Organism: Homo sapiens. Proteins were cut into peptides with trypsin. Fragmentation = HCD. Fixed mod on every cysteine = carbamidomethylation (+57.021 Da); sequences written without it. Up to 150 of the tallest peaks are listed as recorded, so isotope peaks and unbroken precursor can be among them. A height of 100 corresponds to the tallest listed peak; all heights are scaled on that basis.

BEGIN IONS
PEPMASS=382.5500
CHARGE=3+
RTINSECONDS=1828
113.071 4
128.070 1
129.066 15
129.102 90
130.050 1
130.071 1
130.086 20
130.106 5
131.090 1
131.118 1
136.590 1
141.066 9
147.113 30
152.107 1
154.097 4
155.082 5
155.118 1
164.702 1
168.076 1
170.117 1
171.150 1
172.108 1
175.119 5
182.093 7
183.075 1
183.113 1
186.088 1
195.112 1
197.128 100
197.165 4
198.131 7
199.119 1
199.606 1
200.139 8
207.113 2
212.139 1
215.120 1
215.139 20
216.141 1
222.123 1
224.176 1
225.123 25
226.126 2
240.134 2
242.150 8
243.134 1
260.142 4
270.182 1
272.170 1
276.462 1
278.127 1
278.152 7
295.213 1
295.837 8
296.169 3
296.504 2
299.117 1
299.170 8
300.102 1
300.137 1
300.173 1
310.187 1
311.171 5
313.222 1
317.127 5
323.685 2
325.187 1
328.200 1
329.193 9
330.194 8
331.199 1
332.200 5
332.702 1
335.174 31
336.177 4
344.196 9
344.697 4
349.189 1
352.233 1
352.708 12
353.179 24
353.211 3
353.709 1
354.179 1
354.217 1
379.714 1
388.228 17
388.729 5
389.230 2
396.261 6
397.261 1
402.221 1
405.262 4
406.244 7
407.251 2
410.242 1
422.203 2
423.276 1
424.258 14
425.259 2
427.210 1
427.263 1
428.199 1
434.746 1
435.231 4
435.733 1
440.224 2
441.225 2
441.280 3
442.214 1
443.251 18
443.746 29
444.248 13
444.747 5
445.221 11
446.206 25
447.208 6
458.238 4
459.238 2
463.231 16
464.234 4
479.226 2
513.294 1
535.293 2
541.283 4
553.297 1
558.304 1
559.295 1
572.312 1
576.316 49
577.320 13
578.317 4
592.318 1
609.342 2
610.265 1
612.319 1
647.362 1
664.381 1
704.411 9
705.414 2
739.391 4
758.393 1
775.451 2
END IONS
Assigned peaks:
147.113,y1 +K
278.152,y2 +M
335.174,y3 +G
463.231,y4 +Q
576.316,y5 +I
704.411,y6 +K
352.708,y6^2+
775.451,y7 +A
388.228,y7^2+
243.134,b2 +EL
434.746,b8^2+
129.102,y1-H2O
130.086,y1-NH3
260.142,y2-H2O
445.221,y4-H2O
446.206,y4-NH3
559.295,y5-NH3
344.196,y6-NH3^2+
379.714,y7-NH3^2+
443.746,y8-NH3^2+
225.123,b2-H2O
353.179,b3-H2O
553.297,b5-NH3
215.139,a2
186.088,internal-QG
200.139,internal-AK
242.150,internal-LQ
299.170,internal-IQG
313.222,internal-AKI
317.127,internal-QGM
427.263,internal-KIQG
441.280,internal-LQAK
131.090,y1-NH3 isotope
216.141,a2 isotope
226.126,b2-H2O isotope
300.173,internal-IQG isotope
336.177,y3 isotope
344.697,y6-NH3^2+ isotope
353.211,y6^2+ isotope
354.179,b3-H2O isotope
388.729,y7^2+ isotope
389.230,y7^2+ 2nd isotope
444.248,y8-NH3^2+ isotope
444.747,y8-NH3^2+ 2nd isotope
447.208,y4-NH3 isotope
464.234,y4 isotope
577.320,y5 isotope
705.414,y6 isotope
Candidates, best first:
- ELQAKIQGMK	99%
PTMs: none
Chemical formula: C49H88N14O15S
Theoretical neutral mass: 1144.6274 Da
Precursor mass error: +0.6 ppm
Neutral mass: 1144.628 Da
Residues the ladder does not order: E1-L2